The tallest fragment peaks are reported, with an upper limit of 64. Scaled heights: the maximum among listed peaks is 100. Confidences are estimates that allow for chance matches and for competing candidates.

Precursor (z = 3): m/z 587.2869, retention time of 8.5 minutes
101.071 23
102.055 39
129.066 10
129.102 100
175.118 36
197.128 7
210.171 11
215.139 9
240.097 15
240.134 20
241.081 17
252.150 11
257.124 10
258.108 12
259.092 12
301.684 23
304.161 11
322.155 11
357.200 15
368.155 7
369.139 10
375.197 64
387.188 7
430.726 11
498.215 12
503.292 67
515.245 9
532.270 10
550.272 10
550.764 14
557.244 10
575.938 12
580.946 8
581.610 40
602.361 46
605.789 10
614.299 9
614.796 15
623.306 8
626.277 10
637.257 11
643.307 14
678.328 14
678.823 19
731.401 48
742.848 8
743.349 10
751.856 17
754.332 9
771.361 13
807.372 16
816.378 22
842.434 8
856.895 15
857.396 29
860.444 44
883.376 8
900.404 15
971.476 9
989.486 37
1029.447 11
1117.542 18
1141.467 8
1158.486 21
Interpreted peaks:
175.118,y_1 +R
304.161,y_2 +E
375.197,y_3 +A
503.292,y_4 +K
252.150,y_4²⁺
602.361,y_5 +V
301.684,y_5²⁺
731.401,y_6 +E
860.444,y_7 +E
430.726,y_7²⁺
989.486,y_8 +E
1117.542,y_9 +Q
623.306,y_10²⁺ +Q
751.856,y_12²⁺ +EQ
816.378,y_13²⁺ +E
387.188,b_3 +KEE
515.245,b_4 +Q
643.307,b_5 +Q
322.155,b_5²⁺
771.361,b_6 +Q
900.404,b_7 +E
1029.447,b_8 +E
1158.486,b_9 +E
357.200,y_6-H2O²⁺
842.434,y_7-H2O
971.476,y_8-H2O
550.272,y_9-H2O²⁺
550.764,y_9-NH3²⁺
614.299,y_10-H2O²⁺
614.796,y_10-NH3²⁺
678.328,y_11-H2O²⁺
678.823,y_11-NH3²⁺
742.848,y_12-H2O²⁺
743.349,y_12-NH3²⁺
807.372,y_13-H2O²⁺
240.134,b_2-H2O
498.215,b_4-NH3
626.277,b_5-NH3
754.332,b_6-NH3
883.376,b_7-NH3
1141.467,b_9-NH3
581.610,p-NH3³⁺
240.097,int(EQ-H2O)
241.081,int(EE-H2O)
257.124,int(QQ)
258.108,int(EQ)
259.092,int(EE)
101.071,imm Q
102.055,imm E
Proposed sequence: KEEQQQEEEVKAER [near certain, 99%]
Modifications: none; Molecular formula: C71H118N22O30; Theoretical neutral mass: 1758.8384 Da; Mass error: +0.3 ppm; Matched intensity: 78%; Backbone bonds with an ion: 13 of 13; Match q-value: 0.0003; Residues the ladder does not order: none

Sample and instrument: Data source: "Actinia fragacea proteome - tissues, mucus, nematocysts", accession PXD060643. Sample: Actinia fragacea. Conditions of this sample: extract: SDT buffer protein extract, trypsin digest. The protease here was trypsin. These spectra were measured on Q Exactive HF.